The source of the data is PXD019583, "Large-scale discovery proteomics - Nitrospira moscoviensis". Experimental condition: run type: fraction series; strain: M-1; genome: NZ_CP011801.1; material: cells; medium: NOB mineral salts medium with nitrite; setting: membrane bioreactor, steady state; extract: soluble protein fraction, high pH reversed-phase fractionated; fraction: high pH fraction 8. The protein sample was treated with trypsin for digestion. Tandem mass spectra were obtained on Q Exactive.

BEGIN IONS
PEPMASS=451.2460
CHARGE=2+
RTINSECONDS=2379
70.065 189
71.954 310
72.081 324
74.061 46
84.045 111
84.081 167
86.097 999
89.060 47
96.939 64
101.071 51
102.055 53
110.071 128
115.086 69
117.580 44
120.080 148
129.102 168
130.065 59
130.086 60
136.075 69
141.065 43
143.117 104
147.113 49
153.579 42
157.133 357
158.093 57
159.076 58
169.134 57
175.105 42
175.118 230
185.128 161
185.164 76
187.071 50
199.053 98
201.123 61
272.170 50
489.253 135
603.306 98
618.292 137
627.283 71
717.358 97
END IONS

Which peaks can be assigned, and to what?
- 175.118: y(1) +R
- 489.253: y(3) +WQ
- 618.292: y(4) +E
- 717.358: y(5) +V
- 185.128: b(2) +AL
- 158.093: y(1)-NH3
- 157.133: a(2)
- 72.081: immonium V
- 84.045: immonium E-H2O
- 86.097: immonium L/I
- 101.071: immonium Q
- 102.055: immonium E

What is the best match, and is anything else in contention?
- ALVEWQR | 99%

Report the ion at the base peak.
At m/z 86.097 the ion is immonium L/I, which denotes the immonium ion of leucine or isoleucine.

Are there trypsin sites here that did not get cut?
Zero missed sites.

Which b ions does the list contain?
b2.